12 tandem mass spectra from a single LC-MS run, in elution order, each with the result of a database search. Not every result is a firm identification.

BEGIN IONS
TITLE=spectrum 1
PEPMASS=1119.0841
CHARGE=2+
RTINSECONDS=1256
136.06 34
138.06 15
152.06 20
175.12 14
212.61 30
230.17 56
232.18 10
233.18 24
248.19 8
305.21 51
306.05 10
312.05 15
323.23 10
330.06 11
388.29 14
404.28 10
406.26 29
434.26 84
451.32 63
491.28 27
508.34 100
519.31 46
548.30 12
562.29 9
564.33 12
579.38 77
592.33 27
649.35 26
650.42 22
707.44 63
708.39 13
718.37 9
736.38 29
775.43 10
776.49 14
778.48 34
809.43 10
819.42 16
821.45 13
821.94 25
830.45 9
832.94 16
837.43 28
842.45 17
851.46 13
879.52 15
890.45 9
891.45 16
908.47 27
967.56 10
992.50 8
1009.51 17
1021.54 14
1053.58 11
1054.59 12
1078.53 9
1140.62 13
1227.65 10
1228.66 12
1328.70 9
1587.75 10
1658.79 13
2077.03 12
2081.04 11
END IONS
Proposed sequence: none found

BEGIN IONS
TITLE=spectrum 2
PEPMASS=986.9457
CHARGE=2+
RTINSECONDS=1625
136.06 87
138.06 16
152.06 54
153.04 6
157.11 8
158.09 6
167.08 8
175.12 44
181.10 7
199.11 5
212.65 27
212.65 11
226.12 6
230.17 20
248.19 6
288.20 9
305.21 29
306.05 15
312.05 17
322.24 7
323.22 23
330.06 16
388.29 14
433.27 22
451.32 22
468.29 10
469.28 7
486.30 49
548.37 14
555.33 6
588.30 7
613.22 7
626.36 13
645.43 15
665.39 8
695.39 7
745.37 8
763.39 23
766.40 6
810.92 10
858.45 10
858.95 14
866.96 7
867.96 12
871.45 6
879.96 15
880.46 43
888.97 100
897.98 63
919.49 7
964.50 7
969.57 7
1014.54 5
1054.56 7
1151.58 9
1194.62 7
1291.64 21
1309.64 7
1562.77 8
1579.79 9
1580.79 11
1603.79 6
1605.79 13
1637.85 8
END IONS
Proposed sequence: [+304.2071]-QQSDRYS[+79.9663]AS[+79.9663]PTLR, good
Fragment assignments: 175.12 is y1, 288.20 is y2, 486.30 is y4, 433.27 is b1, 763.39 is b4, 919.49 is b5, 157.11 is y1-H2O, 158.09 is y1-NH3, 468.29 is y4-H2O, 469.28 is y4-NH3, 555.33 is y5-H3PO4, 626.36 is y6-H3PO4, 745.37 is b4-H2O, 1151.58 is b7-H3PO4, 305.21 is cleaved tag

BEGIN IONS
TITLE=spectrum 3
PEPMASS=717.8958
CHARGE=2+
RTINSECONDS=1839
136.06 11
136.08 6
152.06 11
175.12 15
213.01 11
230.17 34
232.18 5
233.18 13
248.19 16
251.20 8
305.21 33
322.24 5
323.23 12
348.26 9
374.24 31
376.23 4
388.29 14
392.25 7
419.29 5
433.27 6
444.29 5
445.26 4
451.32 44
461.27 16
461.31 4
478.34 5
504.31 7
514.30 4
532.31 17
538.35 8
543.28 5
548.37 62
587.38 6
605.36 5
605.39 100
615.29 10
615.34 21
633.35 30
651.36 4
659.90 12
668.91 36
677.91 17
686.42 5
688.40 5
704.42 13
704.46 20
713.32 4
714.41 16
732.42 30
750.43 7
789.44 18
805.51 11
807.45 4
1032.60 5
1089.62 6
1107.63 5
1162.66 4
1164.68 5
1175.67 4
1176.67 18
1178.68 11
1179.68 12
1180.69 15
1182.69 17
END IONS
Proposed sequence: [+304.2071]-SS[+79.9663]ATVGPK[+304.2071], good; or [+304.2071]-S[+79.9663]SATVGPK[+304.2071], speculative
Same sequence; the site is what is uncertain.
Fragment assignments for the leading candidate: 451.32 is y1, 548.37 is y2, 605.39 is y3, 704.46 is y4, 805.51 is y5, 392.25 is b1, 587.38 is y3-H2O, 461.27 is b2-H3PO4, 532.31 is b3-H3PO4, 633.35 is b4-H3PO4, 713.32 is b4-H2O, 732.42 is b5-H3PO4, 789.44 is b6-H3PO4, 668.91 is precursor-H3PO4 2+, 305.21 is cleaved tag

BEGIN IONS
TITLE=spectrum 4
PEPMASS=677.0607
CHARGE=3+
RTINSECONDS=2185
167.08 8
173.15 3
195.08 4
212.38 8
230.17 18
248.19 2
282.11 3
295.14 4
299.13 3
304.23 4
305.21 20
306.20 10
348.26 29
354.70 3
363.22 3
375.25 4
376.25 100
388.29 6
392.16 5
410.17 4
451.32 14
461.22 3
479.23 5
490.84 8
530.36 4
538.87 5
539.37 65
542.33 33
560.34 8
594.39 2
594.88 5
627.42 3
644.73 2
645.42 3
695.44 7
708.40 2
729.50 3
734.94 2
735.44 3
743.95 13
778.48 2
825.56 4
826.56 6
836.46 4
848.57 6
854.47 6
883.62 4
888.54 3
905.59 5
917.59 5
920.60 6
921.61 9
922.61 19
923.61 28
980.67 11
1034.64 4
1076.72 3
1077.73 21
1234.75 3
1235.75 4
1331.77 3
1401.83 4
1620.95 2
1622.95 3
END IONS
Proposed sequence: [+304.2071]-APS[+79.9663]PSQPPK[+304.2071]K[+304.2071], good; or [+304.2071]-APSPS[+79.9663]QPPK[+304.2071]K[+304.2071], speculative
Same sequence; the site is what is uncertain.
Fragment assignments for the leading candidate: 451.32 is y1, 883.62 is y2, 980.67 is y3, 490.84 is y3 2+, 1077.73 is y4, 539.37 is y4 2+, 695.44 is y7 2+, 376.25 is b1, 594.88 is y5-NH3 2+, 778.48 is y9-H3PO4 2+, 542.33 is b3-H3PO4, 854.47 is b6-H3PO4, 348.26 is a1, 530.36 is internal PK[+304.2071], 627.42 is internal PPK[+304.2071], 305.21 is cleaved tag

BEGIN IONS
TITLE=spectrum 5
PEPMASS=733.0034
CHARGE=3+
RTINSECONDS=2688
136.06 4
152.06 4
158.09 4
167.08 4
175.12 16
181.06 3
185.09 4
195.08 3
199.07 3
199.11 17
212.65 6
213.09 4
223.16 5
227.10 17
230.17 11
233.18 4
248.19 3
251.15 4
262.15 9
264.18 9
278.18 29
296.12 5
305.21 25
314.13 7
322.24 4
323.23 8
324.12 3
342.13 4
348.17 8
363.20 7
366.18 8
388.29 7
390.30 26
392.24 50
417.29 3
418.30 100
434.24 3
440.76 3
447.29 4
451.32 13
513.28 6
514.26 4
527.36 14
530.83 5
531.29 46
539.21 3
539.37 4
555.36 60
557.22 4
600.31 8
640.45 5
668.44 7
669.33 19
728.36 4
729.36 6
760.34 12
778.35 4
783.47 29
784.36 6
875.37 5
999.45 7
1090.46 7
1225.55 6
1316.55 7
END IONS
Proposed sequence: [+304.2071]-IHIDPESQDC[+57.0215]S[+79.9663]PATSR, firm
Fragment assignments: 175.12 is y1, 262.15 is y2, 363.20 is y3, 434.24 is y4, 531.29 is y5, 418.30 is b1, 555.36 is b2, 278.18 is b2 2+, 668.44 is b3, 783.47 is b4, 392.24 is b4 2+, 440.76 is b5 2+, 158.09 is y1-NH3, 513.28 is y5-H2O, 514.26 is y5-NH3, 600.31 is y6-H3PO4, 760.34 is y7-H3PO4, 875.37 is y8-H3PO4, 1090.46 is y10-H3PO4, 1316.55 is y12-H3PO4, 390.30 is a1, 527.36 is a2, 640.45 is a3, 185.09 is internal DP-CO, 199.11 is internal PE-CO, 213.09 is internal DP, 223.16 is internal HI-CO, 227.10 is internal PE, 251.15 is internal HI, 296.12 is internal PES-H2O, 314.13 is internal PES, 324.12 is internal DPE-H2O, 342.13 is internal DPE, 366.18 is internal HID, 557.22 is internal PESQD, 305.21 is cleaved tag

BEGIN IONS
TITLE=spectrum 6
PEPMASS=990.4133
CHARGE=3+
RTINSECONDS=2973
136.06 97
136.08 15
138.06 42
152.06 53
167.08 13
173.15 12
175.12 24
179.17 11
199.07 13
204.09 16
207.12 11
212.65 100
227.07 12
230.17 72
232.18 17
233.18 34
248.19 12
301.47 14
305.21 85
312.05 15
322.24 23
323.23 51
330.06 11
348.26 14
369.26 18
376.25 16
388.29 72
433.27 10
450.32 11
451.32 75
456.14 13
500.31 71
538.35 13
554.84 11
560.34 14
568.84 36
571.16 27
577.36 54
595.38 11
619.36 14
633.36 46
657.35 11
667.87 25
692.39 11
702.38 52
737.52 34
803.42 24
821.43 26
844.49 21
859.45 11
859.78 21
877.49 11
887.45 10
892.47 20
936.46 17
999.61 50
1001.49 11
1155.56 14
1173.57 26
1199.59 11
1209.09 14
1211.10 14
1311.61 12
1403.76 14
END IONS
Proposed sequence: none found

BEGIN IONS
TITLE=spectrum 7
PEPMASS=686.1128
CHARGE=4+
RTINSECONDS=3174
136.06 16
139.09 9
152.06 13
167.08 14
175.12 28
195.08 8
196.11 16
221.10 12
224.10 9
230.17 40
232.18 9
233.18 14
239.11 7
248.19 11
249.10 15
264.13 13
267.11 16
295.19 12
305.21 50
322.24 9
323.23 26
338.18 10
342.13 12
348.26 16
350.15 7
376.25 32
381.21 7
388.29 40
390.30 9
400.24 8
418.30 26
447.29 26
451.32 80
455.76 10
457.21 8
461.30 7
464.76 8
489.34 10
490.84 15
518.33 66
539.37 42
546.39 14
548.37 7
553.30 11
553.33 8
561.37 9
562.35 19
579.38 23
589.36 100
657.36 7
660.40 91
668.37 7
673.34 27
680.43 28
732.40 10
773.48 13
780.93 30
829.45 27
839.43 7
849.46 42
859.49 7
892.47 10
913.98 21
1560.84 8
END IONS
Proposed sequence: [+304.2071]-AAAAALSGS[+79.9663]PPQTEK[+304.2071]PTHYR, good
Fragment assignments: 175.12 is y1, 338.18 is y2, 673.34 is y5, 553.33 is y6 2+, 668.37 is y8 2+, 732.40 is y9 2+, 1560.84 is y10, 780.93 is y10 2+, 829.45 is y11 2+, 553.30 is y11 3+, 376.25 is b1, 447.29 is b2, 518.33 is b3, 589.36 is b4, 660.40 is b5, 773.48 is b6, 892.47 is y13-H3PO4 2+, 348.26 is a1, 561.37 is a4, 305.21 is cleaved tag

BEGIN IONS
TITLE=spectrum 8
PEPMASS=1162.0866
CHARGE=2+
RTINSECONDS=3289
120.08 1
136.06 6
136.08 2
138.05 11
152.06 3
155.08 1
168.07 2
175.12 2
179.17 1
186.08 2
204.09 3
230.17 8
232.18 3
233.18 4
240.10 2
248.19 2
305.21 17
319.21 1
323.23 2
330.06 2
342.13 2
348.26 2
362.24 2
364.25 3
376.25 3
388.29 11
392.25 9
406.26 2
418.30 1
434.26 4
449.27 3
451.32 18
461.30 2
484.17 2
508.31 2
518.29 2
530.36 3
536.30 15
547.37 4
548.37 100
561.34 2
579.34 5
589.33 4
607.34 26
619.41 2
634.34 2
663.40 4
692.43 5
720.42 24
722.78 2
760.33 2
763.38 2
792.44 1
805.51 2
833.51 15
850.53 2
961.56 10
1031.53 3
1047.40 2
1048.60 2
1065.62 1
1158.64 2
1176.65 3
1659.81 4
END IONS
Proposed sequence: [+304.2071]-SGSALLQSQSS[+79.9663]TEDPK[+304.2071], tentative; or [+304.2071]-SGSALLQSQS[+79.9663]STEDPK[+304.2071], speculative; or [+304.2071]-SGSALLQSQSST[+79.9663]EDPK[+304.2071], speculative
Same sequence; the site is what is uncertain.
Fragment assignments for the leading candidate: 451.32 is y1, 548.37 is y2, 663.40 is y3, 792.44 is y4, 392.25 is b1, 449.27 is b2, 536.30 is b3, 607.34 is b4, 720.42 is b5, 833.51 is b6, 961.56 is b7, 1048.60 is b8, 1176.65 is b9, 530.36 is y2-H2O, 518.29 is b3-H2O, 589.33 is b4-H2O, 1158.64 is b9-H2O, 364.25 is a1, 508.31 is a3, 579.34 is a4, 692.43 is a5, 805.51 is a6, 342.13 is internal EDP, 305.21 is cleaved tag

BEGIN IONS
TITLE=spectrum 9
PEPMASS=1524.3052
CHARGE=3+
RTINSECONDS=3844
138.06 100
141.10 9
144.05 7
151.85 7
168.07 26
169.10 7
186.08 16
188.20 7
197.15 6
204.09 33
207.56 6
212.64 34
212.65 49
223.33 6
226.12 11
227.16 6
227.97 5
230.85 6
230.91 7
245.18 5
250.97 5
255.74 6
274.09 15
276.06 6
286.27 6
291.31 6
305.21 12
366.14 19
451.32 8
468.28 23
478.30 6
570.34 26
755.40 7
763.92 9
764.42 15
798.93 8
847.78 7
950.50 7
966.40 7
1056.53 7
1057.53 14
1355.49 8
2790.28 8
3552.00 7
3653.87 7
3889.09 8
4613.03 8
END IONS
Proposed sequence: not identified

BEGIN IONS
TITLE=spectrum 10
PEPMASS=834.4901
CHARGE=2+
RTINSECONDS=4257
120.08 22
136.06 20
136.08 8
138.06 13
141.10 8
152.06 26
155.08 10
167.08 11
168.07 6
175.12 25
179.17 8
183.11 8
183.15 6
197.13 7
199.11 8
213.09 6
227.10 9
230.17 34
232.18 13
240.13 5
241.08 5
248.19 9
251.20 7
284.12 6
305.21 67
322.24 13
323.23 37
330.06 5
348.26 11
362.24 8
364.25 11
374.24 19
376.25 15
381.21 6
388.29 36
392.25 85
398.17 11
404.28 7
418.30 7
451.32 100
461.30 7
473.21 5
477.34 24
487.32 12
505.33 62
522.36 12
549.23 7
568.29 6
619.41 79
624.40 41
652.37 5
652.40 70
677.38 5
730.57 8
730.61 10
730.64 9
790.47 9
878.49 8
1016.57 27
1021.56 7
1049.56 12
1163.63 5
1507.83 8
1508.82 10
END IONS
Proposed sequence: [+304.2071]-SLFPEGNPAK[+304.2071], fair
Fragment assignments: 451.32 is y1, 522.36 is y2, 619.41 is y3, 790.47 is y5, 1016.57 is y7, 1163.63 is y8, 392.25 is b1, 505.33 is b2, 652.40 is b3, 878.49 is b5, 1049.56 is b7, 487.32 is b2-H2O, 364.25 is a1, 477.34 is a2, 624.40 is a3, 1021.56 is a7, 199.11 is internal PE-CO, 227.10 is internal PE, 284.12 is internal PEG, 398.17 is internal PEGN, 120.08 is Imm-F, 305.21 is cleaved tag

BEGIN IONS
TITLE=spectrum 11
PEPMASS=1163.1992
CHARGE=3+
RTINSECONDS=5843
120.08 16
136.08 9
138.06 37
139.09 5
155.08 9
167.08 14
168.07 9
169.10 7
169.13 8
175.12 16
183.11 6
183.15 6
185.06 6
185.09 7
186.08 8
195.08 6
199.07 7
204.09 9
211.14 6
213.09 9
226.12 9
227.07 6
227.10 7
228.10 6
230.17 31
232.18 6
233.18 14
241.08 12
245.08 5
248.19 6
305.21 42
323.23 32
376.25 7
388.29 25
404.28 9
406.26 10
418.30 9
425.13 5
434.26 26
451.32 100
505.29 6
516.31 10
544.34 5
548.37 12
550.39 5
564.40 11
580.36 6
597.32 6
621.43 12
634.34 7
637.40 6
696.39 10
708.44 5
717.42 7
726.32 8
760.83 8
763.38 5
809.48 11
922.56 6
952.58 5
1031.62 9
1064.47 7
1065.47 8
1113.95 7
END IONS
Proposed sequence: none found

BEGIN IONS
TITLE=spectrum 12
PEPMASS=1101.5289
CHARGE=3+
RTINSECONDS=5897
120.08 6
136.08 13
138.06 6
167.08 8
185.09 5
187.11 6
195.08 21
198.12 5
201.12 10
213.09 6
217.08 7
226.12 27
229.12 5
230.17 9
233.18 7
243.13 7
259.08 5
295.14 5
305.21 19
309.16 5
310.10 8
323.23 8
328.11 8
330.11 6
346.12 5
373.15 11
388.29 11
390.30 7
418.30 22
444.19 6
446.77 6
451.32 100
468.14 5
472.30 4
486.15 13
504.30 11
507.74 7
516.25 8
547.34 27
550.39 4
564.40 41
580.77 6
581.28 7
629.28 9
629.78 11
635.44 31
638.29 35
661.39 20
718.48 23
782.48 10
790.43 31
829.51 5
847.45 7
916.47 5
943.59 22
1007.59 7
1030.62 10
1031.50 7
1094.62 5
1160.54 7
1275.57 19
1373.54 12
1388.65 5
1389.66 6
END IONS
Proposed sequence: no reliable match

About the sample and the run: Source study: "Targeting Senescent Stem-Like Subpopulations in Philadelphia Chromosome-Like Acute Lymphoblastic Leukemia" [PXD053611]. The material is from Mus musculus. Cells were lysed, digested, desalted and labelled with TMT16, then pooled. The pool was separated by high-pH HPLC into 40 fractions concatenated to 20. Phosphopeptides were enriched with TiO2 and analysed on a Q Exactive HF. Experimental condition: run type: fraction series; material: leukemia cells from xenograft; health: CRLF2-rearranged Ph-like B-cell acute lymphoblastic leukemia; treatment: ruxolitinib in vivo; extract: TiO2 phosphopeptide enrichment; mixed channels: ruxolitinib 0, 3, 7, 28, 56 days in two xenograft models; fraction: 12. Protein digestion was performed with trypsin. Setup: Q Exactive HF, HCD.